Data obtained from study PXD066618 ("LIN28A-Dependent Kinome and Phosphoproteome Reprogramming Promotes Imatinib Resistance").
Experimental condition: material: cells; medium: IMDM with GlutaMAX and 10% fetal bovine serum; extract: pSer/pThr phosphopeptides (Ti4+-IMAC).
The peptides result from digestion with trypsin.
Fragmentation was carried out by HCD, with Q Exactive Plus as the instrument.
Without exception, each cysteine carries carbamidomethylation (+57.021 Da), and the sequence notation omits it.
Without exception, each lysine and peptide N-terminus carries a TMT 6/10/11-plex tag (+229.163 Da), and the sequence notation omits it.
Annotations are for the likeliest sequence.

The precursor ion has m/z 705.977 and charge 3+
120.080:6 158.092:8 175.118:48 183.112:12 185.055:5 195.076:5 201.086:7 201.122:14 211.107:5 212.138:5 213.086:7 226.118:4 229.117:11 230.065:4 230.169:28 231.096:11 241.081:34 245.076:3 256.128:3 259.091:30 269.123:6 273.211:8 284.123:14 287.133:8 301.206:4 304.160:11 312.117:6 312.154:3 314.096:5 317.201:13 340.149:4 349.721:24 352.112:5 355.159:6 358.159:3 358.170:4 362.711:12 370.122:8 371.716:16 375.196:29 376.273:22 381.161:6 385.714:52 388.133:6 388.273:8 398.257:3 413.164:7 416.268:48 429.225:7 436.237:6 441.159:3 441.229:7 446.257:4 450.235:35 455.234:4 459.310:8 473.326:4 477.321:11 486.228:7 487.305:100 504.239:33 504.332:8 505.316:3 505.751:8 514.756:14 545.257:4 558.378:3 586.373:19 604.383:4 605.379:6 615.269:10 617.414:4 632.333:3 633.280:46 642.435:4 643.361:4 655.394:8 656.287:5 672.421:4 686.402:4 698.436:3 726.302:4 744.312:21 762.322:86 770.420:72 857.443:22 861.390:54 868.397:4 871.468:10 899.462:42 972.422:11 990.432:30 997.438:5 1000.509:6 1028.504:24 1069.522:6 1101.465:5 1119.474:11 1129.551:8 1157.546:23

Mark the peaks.
y1 +R (175.118), y2 +E (304.160), y3 +A (375.196), y4 +E (504.239), y5 +E (633.280), y6 +E (762.322), y7 +V (861.390), y8 +E (990.432), y9 +E (1119.474), b1 +S (317.201), b2 +V (416.268), b3 +A (487.305), b4 +V (586.373), b6 +S(+79.97)D (868.397), b7 +E (997.438), y1-NH3 (158.092), y2-NH3 (287.133), y3-NH3 (358.170), y4-H2O (486.228), y5-H2O (615.269), y6-H2O (744.312), y8-H2O (972.422), y9-H2O (1101.465), b2-H2O (398.257), b5-H3PO4 (655.394), b6-H3PO4 (770.420), b7-H3PO4 (899.462), b8-H3PO4 (1028.504), b9-H3PO4 (1157.546), a2 (388.273), a3 (459.310), a4 (558.378), internal EA (201.086), internal EV-CO (201.122), internal EV-H2O (211.107), internal EV (229.117), internal EE-CO (231.096), internal EE-H2O (241.081), internal DE (245.076), internal EE (259.091), internal EEV-H2O (340.149), internal EEV (358.159), internal EEE-H2O (370.122), internal EEE (388.133), intact tag (230.169)

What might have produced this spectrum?
1. SVAVS(+79.97)DEEEVEEEAER - confident

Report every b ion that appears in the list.
b1, b2, b3, b4, b6 and b7.

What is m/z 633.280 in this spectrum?
Ion y5 is the peak at m/z 633.280: the last 5 residues (EEAER), charge 1+.